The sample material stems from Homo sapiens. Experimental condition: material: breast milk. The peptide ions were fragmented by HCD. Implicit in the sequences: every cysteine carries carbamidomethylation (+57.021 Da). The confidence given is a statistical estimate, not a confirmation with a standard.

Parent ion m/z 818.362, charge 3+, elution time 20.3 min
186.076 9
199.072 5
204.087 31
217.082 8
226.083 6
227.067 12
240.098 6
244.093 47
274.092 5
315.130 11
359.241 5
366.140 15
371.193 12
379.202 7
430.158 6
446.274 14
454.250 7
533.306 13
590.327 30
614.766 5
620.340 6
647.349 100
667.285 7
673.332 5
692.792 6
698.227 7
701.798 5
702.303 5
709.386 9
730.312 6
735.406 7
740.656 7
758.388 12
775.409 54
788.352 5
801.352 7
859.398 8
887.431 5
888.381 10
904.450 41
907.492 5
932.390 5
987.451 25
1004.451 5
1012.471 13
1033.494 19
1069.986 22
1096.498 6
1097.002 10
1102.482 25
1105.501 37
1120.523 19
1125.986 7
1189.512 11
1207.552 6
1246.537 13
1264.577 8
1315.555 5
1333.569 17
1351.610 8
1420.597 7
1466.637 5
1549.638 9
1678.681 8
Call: DQADGSRASVDSGSSEEQGGSSRAL (near certain, 99%)
Elemental formula: C93H153N33O45; Theoretical neutral mass: 2452.0698 Da; Matched intensity: 82%; Cleavages seen: 20 of 24; Measured neutral mass: 2452.064 Da
Annotation: [(199.072, "int(SE-H2O)"), (217.082, "int(SE)"), (226.083, "b2-H2O"), (227.067, "b2-NH3"), (244.093, "b2"), (315.130, "b3"), (359.241, "y3"), (379.202, "y8-H2O²⁺"), (430.158, "b4"), (446.274, "y4"), (533.306, "y5"), (590.327, "y6"), (614.766, "b13-H2O²⁺"), (647.349, "y7"), (667.285, "b14²⁺"), (701.798, "b15-H2O²⁺"), (702.303, "b15-H2O²⁺ M+1"), (730.312, "b7"), (758.388, "y8-NH3"), (775.409, "y8"), (801.352, "b8"), (887.431, "y9-NH3"), (888.381, "b9"), (904.450, "y9"), (932.390, "b19²⁺"), (987.451, "b10"), (1012.471, "y21²⁺"), (1033.494, "y10"), (1069.986, "y22²⁺"), (1096.498, "y23-H2O²⁺"), (1097.002, "y23-H2O²⁺ M+1"), (1102.482, "b11"), (1105.501, "y23²⁺"), (1120.523, "y11"), (1125.986, "b23²⁺"), (1189.512, "b12"), (1207.552, "y12"), (1246.537, "b13"), (1264.577, "y13"), (1315.555, "b14-H2O"), (1333.569, "b14"), (1351.610, "y14"), (1420.597, "b15"), (1466.637, "y15"), (1549.638, "b16"), (1678.681, "b17")]